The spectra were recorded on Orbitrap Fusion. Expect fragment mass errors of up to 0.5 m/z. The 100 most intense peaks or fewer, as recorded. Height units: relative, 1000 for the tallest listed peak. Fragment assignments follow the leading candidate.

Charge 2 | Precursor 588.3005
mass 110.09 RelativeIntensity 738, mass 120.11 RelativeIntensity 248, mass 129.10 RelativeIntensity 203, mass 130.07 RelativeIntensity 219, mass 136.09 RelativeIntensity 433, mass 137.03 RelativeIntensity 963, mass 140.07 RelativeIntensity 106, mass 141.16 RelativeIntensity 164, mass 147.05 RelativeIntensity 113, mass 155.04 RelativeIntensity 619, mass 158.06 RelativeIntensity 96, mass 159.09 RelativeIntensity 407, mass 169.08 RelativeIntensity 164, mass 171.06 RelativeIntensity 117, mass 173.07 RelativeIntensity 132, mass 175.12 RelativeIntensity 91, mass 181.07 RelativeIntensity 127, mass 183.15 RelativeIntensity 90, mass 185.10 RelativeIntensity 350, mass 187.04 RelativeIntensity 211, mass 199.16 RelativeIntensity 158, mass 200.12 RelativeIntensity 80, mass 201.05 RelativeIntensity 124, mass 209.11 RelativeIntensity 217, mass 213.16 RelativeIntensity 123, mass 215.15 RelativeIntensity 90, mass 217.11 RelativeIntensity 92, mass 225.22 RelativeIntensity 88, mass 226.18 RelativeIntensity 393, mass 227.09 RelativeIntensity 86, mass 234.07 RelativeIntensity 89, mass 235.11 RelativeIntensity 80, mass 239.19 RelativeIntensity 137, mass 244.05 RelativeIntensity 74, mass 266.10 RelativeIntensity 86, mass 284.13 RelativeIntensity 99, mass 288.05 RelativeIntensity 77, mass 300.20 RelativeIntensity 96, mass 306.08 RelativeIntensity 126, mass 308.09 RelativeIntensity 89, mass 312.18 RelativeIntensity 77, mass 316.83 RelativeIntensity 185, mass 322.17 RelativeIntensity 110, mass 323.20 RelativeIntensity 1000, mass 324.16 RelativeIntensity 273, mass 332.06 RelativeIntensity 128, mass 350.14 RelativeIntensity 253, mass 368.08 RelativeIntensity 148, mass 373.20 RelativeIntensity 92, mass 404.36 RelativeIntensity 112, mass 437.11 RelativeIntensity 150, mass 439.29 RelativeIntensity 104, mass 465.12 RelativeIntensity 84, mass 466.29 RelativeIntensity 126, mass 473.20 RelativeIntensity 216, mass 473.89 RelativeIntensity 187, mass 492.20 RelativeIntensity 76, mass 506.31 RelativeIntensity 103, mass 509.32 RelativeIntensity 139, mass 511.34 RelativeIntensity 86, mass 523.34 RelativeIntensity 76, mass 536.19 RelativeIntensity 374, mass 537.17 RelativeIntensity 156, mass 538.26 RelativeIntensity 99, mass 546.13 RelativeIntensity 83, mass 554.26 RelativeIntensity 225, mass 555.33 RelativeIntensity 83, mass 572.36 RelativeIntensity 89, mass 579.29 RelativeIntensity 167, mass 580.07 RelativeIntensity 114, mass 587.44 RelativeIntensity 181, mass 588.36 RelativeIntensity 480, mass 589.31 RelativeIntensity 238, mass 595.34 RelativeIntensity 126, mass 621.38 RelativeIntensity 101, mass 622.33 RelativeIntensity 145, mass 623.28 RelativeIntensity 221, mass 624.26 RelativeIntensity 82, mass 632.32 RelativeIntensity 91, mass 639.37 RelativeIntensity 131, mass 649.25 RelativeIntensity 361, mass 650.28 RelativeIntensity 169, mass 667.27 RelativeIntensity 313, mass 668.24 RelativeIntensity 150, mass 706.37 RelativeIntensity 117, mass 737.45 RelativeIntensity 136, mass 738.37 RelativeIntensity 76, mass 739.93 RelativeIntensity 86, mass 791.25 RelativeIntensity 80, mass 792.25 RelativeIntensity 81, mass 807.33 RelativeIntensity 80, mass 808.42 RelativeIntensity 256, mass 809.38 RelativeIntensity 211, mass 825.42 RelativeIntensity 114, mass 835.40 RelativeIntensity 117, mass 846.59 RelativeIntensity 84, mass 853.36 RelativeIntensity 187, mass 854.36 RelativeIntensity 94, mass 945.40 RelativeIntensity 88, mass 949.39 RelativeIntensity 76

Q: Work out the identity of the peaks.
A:
  155.04 y1
  226.18 y2
  323.20 y3
  509.32 y4
  622.33 y5
  312.18 y5²⁺
  737.45 y6
  808.42 y7
  945.40 y8
  368.08 b3
  439.29 b4
  554.26 b5
  667.27 b6
  853.36 b7
  137.03 y1-H2O
  209.11 y2-NH3
  492.20 y4-NH3
  791.25 y7-NH3
  213.16 b2-H2O
  350.14 b3-H2O
  536.19 b5-H2O
  649.25 b6-H2O
  835.40 b7-H2O
  579.29 precursor-H2O²⁺
  110.09 H immonium
  159.09 W immonium
  537.17 b5-H2O iso1
  555.33 b5 iso1
  650.28 b6-H2O iso1
  668.24 b6 iso1
  738.37 y6 iso1
  854.36 b7 iso1

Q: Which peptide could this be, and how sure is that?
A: ETHADLWPAK[+8.0142], 99%

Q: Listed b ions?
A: b3, b4, b5, b6 and b7.

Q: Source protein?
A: Coatomer subunit beta' (COPB2, P35606), residues 813 to 822.

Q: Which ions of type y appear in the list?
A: y1, y2, y3, y4, y5, y6, y7 and y8.

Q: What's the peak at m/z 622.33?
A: The ion observed at m/z 622.33 is y5. It represents the last 5 residues (LWPAK), charge 1+.